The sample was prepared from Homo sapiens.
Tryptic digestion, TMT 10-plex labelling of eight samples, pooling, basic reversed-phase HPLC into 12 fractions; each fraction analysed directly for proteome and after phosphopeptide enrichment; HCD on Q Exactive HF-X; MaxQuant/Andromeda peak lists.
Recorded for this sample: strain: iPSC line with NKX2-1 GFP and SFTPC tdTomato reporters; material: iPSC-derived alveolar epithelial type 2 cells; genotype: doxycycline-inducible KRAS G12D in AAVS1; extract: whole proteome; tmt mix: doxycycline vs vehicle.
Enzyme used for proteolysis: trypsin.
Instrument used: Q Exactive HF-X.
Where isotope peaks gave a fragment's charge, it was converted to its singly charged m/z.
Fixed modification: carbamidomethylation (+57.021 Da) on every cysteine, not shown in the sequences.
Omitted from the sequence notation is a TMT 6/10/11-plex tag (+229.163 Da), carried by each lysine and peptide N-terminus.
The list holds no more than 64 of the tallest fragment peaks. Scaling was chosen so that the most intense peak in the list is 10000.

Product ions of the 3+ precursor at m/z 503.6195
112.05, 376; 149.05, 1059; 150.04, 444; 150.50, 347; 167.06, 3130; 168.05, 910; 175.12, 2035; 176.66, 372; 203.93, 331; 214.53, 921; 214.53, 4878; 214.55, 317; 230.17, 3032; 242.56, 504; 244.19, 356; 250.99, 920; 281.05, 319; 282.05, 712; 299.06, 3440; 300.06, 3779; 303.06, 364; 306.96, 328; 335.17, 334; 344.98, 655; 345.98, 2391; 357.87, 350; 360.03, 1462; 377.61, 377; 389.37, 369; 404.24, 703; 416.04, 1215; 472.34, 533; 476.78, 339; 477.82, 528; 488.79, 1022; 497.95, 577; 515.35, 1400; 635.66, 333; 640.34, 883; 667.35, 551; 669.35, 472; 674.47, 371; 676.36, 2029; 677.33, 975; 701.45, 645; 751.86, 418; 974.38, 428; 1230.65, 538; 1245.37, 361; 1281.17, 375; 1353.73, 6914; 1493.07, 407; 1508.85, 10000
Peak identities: 175.12 y(1) | 488.79 y(7)++ | 404.24 b(2) | 677.33 b(5) | 515.35 y(2)-NH3 | 701.45 y(4)-NH3 | 497.95 p-NH3+++ | 1508.85 p | 230.17 whole tag
Peptide call: SSESGNSVKR [highly likely, 90%]
Chemical formula: C56[13C]8H111N17[15N]2O22
Calculated monoisotopic mass: 1507.8360 Da
Precursor mass error: +0.4 ppm
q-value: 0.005
From protein: PSME3-interacting protein (PSME3IP1, Q9GZU8)
Organism: Homo sapiens
Measured neutral mass: 1507.837 Da
Stretches of unproven order: S1-S2, S4-G5, N6-K9